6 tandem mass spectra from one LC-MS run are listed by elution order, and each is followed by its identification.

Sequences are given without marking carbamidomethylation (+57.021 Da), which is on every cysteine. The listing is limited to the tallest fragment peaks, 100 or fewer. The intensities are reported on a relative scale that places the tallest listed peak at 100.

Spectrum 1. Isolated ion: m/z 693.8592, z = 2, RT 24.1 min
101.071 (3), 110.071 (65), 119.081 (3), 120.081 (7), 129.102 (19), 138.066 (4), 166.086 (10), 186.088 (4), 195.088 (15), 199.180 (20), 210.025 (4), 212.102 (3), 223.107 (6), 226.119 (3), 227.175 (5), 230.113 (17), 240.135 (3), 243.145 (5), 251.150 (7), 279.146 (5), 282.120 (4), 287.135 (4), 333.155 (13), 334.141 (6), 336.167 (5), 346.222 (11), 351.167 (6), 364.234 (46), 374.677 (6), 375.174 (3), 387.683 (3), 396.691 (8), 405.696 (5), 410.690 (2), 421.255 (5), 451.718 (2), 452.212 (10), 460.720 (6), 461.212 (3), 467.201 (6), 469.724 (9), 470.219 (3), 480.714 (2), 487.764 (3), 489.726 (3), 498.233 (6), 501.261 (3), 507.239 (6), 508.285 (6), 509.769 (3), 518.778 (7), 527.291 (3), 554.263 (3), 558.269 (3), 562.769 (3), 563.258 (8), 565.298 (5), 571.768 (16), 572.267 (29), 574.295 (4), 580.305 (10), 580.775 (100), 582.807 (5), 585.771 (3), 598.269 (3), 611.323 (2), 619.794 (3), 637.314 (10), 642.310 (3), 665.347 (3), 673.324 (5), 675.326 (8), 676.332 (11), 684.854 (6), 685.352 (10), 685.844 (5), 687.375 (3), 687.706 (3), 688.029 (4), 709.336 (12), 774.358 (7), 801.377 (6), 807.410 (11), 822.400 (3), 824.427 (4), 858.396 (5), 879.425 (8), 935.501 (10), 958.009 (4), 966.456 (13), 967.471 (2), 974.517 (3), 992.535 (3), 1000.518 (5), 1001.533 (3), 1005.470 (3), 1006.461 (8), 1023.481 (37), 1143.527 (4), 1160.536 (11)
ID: LIHGSGQNKTQGF (confidence 99%)
Peak labels: 101.071: Imm-Q; 110.071: Imm-H; 120.081: Imm-F; 166.086: y1; 186.088: internal GQ; 195.088: internal HG; 199.180: a2; 212.102: internal TQ-H2O; 223.107: y2; 227.175: b2; 230.113: internal TQ; 243.145: internal NK; 251.150: internal IH; 282.120: internal HGS; 287.135: internal TQG; 333.155: y3-H2O; 334.141: y3-NH3; 346.222: b3-H2O; 351.167: y3; 364.234: b3; 421.255: b4; 452.212: y4; 508.285: b5; 509.769: b10-H2O(2+); 518.778: b10(2+); 565.298: b6; 571.768: y11-H2O(2+); 572.267: y11-NH3(2+); 574.295: b11-NH3(2+); 580.305: y5; 580.775: y11(2+); 582.807: b11(2+); 611.323: b12(2+); 637.314: y12(2+); 676.332: b7-NH3; 684.854: prec-H2O(2+); 685.352: prec-NH3(2+); 807.410: b8; 822.400: y7; 879.425: y8; 935.501: b9; 966.456: y9; 1005.470: y10-H2O; 1006.461: y10-NH3; 1023.481: y10; 1143.527: y11-NH3; 1160.536: y11

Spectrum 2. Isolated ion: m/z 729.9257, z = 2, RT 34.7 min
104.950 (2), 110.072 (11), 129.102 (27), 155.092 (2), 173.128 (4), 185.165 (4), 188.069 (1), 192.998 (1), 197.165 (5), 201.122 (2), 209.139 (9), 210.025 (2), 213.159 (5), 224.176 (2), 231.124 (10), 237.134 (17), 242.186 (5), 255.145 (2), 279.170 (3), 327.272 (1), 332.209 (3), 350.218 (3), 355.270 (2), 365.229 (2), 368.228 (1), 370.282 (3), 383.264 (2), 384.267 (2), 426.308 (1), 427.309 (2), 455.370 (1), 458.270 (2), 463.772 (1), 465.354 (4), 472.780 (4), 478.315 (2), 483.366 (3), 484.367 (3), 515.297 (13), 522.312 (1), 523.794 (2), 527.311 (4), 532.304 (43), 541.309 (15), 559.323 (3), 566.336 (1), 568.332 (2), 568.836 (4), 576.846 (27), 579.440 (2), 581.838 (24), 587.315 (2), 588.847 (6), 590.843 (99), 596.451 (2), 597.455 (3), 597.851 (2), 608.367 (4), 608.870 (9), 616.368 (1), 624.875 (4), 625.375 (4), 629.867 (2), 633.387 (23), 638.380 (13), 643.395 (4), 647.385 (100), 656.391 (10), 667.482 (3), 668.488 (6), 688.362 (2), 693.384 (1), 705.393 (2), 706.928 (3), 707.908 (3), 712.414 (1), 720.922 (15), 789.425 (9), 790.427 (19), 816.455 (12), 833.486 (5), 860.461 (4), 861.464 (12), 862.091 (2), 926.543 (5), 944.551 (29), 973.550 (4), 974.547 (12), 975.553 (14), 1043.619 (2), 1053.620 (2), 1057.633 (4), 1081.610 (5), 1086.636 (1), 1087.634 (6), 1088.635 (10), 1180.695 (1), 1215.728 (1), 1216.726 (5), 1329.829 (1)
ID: SLTRETKKHVLF (confidence 99%)
Peak labels: 110.072: Imm-H; 173.128: a2; 185.165: internal VL-CO; 201.122: b2; 209.139: internal HV-CO; 213.159: internal VL; 237.134: internal HV; 279.170: y2; 350.218: internal HVL; 365.229: internal KHV; 458.270: b4; 463.772: b8-H2O(2+); 472.780: b8(2+); 478.315: internal KHVL; 515.297: y4; 532.304: b9-H2O(2+); 541.309: b9(2+); 559.323: a5; 581.838: b10-H2O(2+); 587.315: b5; 590.843: b10(2+); 629.867: y10(2+); 638.380: b11-H2O(2+); 643.395: y5; 647.385: b11(2+); 688.362: b6; 720.922: prec-H2O(2+); 816.455: b7; 926.543: b8-H2O; 944.551: b8; 1053.620: a9; 1081.610: b9

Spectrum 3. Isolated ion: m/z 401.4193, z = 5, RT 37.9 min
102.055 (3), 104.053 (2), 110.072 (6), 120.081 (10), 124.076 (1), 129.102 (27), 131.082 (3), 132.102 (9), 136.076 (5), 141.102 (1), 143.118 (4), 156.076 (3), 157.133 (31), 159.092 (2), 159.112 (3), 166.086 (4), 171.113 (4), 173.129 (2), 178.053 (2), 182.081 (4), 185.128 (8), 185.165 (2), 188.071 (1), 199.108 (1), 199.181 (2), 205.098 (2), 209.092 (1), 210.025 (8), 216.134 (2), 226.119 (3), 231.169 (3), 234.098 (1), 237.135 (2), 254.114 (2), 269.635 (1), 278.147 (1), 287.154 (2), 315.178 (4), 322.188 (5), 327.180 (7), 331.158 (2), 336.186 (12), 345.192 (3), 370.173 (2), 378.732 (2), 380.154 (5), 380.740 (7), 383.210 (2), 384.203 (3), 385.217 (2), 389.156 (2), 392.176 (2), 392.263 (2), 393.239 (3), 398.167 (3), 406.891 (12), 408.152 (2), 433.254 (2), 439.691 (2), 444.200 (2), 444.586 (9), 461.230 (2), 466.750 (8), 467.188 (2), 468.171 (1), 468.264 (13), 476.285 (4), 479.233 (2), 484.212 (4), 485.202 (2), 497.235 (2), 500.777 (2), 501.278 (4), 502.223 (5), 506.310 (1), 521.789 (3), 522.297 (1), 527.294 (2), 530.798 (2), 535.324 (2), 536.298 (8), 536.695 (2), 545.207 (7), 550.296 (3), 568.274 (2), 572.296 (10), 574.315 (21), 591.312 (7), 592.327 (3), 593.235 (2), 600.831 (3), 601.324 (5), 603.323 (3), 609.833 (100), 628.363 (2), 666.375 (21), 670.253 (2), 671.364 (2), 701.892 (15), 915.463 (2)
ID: NKDGSVAIASKPREVREF (confidence 99%)
Peak labels: 102.055: Imm-E; 120.081: Imm-F; 143.118: internal VA-CO; 157.133: internal AI-CO; 166.086: y1; 171.113: internal VA; 185.128: internal AI; 216.134: internal SK; 226.119: y3(2+); 383.210: y9(3+); 384.203: b8-H2O(2+); 385.217: internal REV; 398.167: b4-NH3; 406.891: y10(3+); 444.586: y11(3+); 466.750: y7(2+); 468.264: y12(3+); 484.212: b5-H2O; 485.202: b5-NH3; 502.223: b5; 521.789: y8-H2O(2+); 530.798: y8(2+); 536.298: b11(2+); 550.296: y4; 574.315: y9(2+); 600.831: y10-H2O(2+); 601.324: y10-NH3(2+); 609.833: y10(2+); 666.375: y11(2+); 701.892: y12(2+); 915.463: y7-NH3

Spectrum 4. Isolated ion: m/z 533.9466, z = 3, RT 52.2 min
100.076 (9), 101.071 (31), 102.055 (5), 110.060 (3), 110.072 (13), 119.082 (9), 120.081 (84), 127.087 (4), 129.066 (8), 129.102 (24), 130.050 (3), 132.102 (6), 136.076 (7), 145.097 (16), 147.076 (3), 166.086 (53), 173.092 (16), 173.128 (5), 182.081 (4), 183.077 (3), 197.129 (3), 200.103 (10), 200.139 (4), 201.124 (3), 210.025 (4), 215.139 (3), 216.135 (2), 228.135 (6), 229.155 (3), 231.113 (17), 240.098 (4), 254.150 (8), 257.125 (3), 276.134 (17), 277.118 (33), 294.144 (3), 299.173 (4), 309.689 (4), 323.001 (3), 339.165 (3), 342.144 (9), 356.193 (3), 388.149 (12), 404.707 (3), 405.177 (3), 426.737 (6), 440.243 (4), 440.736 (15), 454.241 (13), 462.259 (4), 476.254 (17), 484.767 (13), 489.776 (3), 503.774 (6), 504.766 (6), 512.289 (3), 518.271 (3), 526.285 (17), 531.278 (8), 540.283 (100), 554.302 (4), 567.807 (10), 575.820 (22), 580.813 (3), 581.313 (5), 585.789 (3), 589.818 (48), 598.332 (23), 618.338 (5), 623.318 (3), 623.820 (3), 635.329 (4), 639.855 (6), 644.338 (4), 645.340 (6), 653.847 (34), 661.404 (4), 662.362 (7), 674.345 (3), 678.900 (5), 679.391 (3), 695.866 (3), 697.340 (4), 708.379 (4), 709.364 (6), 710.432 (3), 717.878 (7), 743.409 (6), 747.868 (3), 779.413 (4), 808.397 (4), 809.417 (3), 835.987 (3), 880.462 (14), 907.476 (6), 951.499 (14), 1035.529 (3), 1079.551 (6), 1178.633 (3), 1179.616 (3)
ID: ATVSERVHAQVQQF (confidence 99%)
Peak labels: 101.071: Imm-Q; 102.055: Imm-E; 110.072: Imm-H; 120.081: Imm-F; 145.097: a2; 166.086: y1; 173.092: b2; 173.128: internal TV-CO; 200.103: internal AQ; 200.139: internal QV-CO; 201.124: internal TV; 228.135: internal QV; 254.150: b3-H2O; 257.125: internal QQ; 276.134: y2-H2O; 277.118: y2-NH3; 294.144: y2; 299.173: internal AQV; 356.193: internal QVQ; 405.177: y3-NH3; 440.736: b8(2+); 476.254: b9(2+); 531.278: b10-H2O(2+); 540.283: b10(2+); 580.813: b11-H2O(2+); 589.818: b11(2+); 644.338: b6; 645.340: b12-NH3(2+); 653.847: b12(2+); 709.364: b13-NH3(2+); 717.878: b13(2+); 743.409: b7; 880.462: b8; 951.499: b9; 1079.551: b10; 1178.633: b11

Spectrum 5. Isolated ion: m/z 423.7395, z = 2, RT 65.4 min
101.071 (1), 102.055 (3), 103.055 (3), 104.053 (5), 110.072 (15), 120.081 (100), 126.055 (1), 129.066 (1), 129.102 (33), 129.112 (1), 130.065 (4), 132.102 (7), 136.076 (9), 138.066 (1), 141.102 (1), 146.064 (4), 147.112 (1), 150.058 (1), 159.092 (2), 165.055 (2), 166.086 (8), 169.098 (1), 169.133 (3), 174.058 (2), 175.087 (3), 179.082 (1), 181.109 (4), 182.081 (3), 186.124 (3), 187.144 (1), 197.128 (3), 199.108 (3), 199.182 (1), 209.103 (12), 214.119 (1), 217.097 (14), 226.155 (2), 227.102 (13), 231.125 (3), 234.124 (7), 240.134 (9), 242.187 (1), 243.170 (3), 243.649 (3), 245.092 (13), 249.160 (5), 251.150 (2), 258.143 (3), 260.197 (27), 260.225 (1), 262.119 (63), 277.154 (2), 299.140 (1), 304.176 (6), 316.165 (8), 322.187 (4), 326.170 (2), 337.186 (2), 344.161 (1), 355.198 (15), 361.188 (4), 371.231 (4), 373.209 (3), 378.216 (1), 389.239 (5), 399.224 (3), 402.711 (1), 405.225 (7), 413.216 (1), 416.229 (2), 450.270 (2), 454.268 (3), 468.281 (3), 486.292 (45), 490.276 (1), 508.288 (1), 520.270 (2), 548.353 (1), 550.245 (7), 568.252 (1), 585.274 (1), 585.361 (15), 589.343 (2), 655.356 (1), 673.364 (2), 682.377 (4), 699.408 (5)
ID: FNVPEKL (confidence 99%)
Peak labels: 102.055: Imm-E; 120.081: Imm-F; 132.102: y1; 169.133: internal VP-CO; 186.124: internal NV-CO; 197.128: internal VP; 199.108: internal PE-CO; 214.119: internal NV; 227.102: internal PE; 234.124: a2; 240.134: internal EK-H2O; 242.187: y2-H2O; 243.170: y2-NH3; 243.649: y4(2+); 245.092: b2-NH3; 258.143: internal EK; 260.197: y2; 262.119: b2; 326.170: internal VPE; 337.186: internal PEK-H2O; 344.161: b3-NH3; 355.198: internal PEK; 361.188: b3; 371.231: y3-H2O; 389.239: y3; 454.268: internal VPEK; 468.281: y4-H2O; 486.292: y4; 585.361: y5; 682.377: y6-NH3; 699.408: y6

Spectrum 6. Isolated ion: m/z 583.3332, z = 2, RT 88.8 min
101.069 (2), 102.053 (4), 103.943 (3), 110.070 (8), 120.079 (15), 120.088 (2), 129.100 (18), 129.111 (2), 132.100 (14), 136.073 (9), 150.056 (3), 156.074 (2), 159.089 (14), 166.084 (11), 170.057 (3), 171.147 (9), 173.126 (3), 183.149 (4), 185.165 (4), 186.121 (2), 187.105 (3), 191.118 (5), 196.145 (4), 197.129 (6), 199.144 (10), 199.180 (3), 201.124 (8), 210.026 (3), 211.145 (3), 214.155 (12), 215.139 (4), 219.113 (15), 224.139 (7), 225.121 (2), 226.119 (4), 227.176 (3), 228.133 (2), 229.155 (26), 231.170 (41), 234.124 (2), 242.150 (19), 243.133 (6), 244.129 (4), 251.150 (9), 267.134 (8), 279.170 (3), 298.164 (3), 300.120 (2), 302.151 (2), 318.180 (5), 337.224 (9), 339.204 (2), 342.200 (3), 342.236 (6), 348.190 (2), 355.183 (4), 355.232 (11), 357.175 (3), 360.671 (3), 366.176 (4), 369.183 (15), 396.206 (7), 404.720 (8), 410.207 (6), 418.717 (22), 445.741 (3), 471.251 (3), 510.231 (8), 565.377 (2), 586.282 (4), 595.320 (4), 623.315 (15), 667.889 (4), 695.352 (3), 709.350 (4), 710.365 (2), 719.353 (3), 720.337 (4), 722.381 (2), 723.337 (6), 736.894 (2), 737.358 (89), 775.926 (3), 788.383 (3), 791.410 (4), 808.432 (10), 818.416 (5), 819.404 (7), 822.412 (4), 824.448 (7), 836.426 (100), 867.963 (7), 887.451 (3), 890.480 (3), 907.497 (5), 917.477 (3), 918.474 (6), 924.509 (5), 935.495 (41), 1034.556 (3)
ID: LHDSGLNVVVL (confidence 99%)
Peak labels: 110.070: Imm-H; 132.100: y1; 199.144: internal VV; 228.133: internal LN; 231.170: y2; 251.150: b2; 360.671: b7-NH3(2+); 366.176: b3; 369.183: b7(2+); 410.207: b8-NH3(2+); 418.717: b8(2+); 510.231: b5; 595.320: a6; 623.315: b6; 719.353: b7-H2O; 720.337: b7-NH3; 737.358: b7; 808.432: a8; 818.416: b8-H2O; 819.404: b8-NH3; 836.426: b8; 907.497: a9; 917.477: b9-H2O; 918.474: b9-NH3; 935.495: b9; 1034.556: b10

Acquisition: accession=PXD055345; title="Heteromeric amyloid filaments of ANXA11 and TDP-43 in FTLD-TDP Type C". Derived from Homo sapiens. Sample conditions: material: prefrontal cortex, sarkosyl-insoluble filament extract; clinical group: FTLD-TDP type C; extract: sarkosyl-insoluble, chymotrypsin digest; fraction: 3. Enzymatic digestion was performed using chymotrypsin. Spectra were recorded on Q Exactive Plus using HCD fragmentation.